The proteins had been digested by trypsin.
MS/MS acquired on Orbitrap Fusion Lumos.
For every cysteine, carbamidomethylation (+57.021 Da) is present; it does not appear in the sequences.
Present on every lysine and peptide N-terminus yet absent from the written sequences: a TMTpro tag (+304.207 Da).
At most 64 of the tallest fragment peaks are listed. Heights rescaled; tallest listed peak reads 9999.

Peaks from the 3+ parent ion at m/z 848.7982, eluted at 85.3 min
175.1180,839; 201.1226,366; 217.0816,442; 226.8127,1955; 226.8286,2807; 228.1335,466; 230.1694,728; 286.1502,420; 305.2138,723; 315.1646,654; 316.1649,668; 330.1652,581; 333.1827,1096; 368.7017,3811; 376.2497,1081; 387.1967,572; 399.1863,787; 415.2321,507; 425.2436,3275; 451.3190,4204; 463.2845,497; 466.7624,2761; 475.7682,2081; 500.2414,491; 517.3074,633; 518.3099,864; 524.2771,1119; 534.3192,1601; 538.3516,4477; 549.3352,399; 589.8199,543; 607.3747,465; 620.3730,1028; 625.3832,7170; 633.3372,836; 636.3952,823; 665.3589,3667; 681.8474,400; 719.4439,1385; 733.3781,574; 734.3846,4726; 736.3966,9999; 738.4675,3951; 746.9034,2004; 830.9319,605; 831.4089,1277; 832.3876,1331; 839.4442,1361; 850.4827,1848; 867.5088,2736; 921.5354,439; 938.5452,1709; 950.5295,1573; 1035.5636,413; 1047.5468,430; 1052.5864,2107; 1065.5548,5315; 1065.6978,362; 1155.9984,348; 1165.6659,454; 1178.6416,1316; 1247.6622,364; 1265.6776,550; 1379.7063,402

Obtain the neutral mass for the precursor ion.
The value is 2543.373 Da, the product of (m/z − 1.00728) and 3.

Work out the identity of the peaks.
451.3190: y1, 538.3516: y2, 625.3832: y3, 738.4675: y4, 867.5088: y5, 938.5452: y6, 1052.5864: y7, 1165.6659: y8, 376.2497: b1, 463.2845: b2, 534.3192: b3, 665.3589: b4, 736.3966: b5, 950.5295: b7, 1065.5548: b8, 1178.6416: b9, 1265.6776: b10, 1379.7063: b11, 607.3747: y3-H2O, 850.4827: y5-NH3, 1035.5636: y7-NH3, 839.4442: y13-H2O++, 1047.5468: b8-H2O, 1247.6622: b10-H2O, 201.1226: int(IS), 217.0816: int(TD), 228.1335: int(NL), 315.1646: int(ISN), 330.1652: int(ITD), 305.2138: tag ion

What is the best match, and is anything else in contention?
  ASAMAITDISNLNAELSSK (99%)

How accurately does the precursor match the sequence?
Error -1.3 ppm vs. calculated m/z 848.7993.

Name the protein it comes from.
Cell wall surface anchor family protein (Bd2740, Q6MJN2), residues 260 to 278.

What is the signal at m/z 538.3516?
The ion y2 accounts for m/z 538.3516: the last 2 residues (SK), charge 1+.

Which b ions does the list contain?
b1, b2, b3, b4, b5, b7, b8, b9, b10 and b11.